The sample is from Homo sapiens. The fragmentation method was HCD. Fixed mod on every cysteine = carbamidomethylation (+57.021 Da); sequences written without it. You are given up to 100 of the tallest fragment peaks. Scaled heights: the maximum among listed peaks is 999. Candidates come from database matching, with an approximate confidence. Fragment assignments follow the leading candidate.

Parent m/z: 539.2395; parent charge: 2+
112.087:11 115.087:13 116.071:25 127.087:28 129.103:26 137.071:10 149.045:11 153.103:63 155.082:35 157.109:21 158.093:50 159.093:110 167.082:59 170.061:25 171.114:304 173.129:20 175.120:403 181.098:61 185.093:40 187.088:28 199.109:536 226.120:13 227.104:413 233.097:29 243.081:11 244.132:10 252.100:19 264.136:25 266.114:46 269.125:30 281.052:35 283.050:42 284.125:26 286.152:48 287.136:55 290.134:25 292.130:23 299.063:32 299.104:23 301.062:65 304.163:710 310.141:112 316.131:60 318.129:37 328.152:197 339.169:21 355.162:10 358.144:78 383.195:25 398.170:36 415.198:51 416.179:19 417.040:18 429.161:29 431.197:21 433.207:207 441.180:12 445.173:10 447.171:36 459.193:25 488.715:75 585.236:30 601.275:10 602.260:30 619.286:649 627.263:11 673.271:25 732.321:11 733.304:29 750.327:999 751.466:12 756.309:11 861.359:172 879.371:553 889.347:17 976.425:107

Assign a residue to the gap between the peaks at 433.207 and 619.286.
The residue mass of tryptophan (W) is 186.079, which matches the gap of 186.079.

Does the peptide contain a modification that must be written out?
None to report.

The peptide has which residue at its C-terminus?
Arginine, written R.

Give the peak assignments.
175.12 (y1); 304.16 (y2); 433.21 (y3); 619.29 (y4); 750.33 (y5); 879.37 (y6); 976.43 (y7); 488.72 (y7++); 199.11 (b2); 328.15 (b3); 459.19 (b4); 157.11 (y1-H2O); 158.09 (y1-NH3); 286.15 (y2-H2O); 287.14 (y2-NH3); 415.20 (y3-H2O); 416.18 (y3-NH3); 601.28 (y4-H2O); 602.26 (y4-NH3); 732.32 (y5-H2O); 733.30 (y5-NH3); 861.36 (y6-H2O); 181.10 (b2-H2O); 441.18 (b4-H2O); 627.26 (b5-H2O); 756.31 (b6-H2O); 171.11 (a2); 431.20 (a4); 227.10 (int. PE); 290.13 (int. MW-CO); 316.13 (int. WE); 318.13 (int. MW); 358.14 (int. PEM); 429.16 (int. EMW-H2O); 445.17 (int. WEE); 447.17 (int. EMW); 673.27 (int. PEMWE); 112.09 (imm R-NH3); 159.09 (imm W)

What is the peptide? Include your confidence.
TPEMWEER
Certainty: confident, 99%

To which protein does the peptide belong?
Merlin (NF2, P35240), residues 180 to 187.

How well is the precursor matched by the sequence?
With a calculated m/z of 539.2371, the error comes to +4.4 ppm.